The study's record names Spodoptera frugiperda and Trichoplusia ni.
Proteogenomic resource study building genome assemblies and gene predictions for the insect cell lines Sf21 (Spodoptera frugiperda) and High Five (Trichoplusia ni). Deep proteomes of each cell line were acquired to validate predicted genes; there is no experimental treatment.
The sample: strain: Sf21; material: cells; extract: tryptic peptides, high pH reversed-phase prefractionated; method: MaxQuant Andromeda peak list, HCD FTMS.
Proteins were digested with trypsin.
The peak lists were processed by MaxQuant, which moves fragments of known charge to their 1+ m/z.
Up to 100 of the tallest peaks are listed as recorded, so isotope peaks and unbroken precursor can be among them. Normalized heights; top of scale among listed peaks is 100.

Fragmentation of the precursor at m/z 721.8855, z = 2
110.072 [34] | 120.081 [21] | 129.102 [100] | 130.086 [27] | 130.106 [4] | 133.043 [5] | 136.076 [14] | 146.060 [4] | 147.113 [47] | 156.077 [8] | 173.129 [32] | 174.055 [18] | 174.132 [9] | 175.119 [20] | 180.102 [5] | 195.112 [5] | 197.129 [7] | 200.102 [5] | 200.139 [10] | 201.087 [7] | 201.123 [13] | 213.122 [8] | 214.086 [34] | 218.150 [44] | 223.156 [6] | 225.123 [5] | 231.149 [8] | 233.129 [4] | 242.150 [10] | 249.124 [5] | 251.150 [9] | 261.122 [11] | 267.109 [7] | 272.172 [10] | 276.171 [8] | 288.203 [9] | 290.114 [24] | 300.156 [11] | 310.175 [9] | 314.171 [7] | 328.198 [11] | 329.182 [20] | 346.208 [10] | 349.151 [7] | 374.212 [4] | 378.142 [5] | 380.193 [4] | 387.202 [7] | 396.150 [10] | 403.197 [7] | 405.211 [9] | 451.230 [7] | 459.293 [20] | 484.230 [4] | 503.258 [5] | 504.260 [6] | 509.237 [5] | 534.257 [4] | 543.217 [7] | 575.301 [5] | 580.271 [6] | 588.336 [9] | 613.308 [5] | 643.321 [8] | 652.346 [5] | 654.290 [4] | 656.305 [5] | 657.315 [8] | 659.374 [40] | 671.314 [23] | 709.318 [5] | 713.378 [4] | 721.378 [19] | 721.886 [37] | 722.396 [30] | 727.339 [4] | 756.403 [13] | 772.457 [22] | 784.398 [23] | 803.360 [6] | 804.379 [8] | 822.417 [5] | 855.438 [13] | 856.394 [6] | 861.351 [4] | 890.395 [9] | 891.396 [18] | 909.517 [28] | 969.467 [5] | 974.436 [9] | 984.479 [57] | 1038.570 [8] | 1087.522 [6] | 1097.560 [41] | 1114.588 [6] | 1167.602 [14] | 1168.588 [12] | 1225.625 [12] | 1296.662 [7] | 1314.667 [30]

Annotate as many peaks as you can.
y1-H2O 129.102
b8 984.479
y1 147.113
y2 218.150
b9 1097.560
y6 659.374
p 2+ 721.886
immonium H 110.072
y11 1314.667
y8 909.517
y1-NH3 130.086
b5 671.314
b6 784.398
y7 772.457
immonium F 120.081
y4 459.293
y3-NH3 329.182
y10 1167.602
y2-NH3 201.123
b7 855.438
a6 756.403
b10 1225.625
y3-H2O 328.198
y2-H2O 200.139
y3 346.208
int. LQ 242.150
int. EEH 396.150
int. HI 251.150
y5 588.336
b3 405.211
y9 1038.570
a5 643.321
b2 276.171
int. AE 201.087
int. EH 267.109
b3-H2O 387.202
int. EHIA 451.230
b11 1296.662
int. IAE 314.171
int. FEEH 543.217
int. HI-CO 223.156
int. EEHI 509.237
int. EEH-H2O 378.142
b10 2+ 613.308
y10-H2O 2+ 575.301
int. QA 200.102
b8-NH3 2+ 484.230
p-NH3 2+ 713.378
b5-NH3 654.290
int. EHI 380.193
b4 534.257
y1-H2O iso1 130.106

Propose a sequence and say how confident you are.
KFEEHIAELQAK (confidence 99%)